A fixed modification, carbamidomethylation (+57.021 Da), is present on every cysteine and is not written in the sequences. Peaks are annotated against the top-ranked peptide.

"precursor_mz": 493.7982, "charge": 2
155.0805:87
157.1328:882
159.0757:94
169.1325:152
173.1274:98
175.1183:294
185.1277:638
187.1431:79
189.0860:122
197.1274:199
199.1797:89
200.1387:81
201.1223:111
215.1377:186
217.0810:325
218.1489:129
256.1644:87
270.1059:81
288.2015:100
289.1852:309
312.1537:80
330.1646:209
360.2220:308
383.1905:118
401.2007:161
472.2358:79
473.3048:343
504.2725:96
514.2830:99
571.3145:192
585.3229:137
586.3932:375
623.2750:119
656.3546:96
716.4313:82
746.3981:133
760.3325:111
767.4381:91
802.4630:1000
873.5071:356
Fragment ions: a2 = 157.1328 | internal-AS = 159.0757 | b2 = 185.1277 | internal-SE-CO = 189.0860 | y2-H2O = 200.1387 | y2-NH3 = 201.1223 | internal-SE = 217.0810 | y2 = 218.1489 | internal-LAA = 256.1644 | y3 = 289.1852 | internal-SEI-H2O = 312.1537 | internal-SEI = 330.1646 | y4 = 360.2220 | b4-H2O = 383.1905 | b4 = 401.2007 | y5 = 473.3048 | b5 = 514.2830 | y6 = 586.3932 | y8 = 802.4630 | y9 = 873.5071
Potential peptides:
#1 LASEILAAAK (firm)
Modified residues: none
Molecular formula: C44H79N11O14
Monoisotopic mass: 985.5808 Da
Precursor mass error: +1.1 ppm
Intensity explained: 70%
Bond coverage: 7 of 9
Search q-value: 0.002
Neutral mass: 985.582 Da
Order not shown by the fragments: S3-E4, A9-K10

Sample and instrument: Cleavage enzyme: trypsin. What were the spectra measured on? Q Exactive.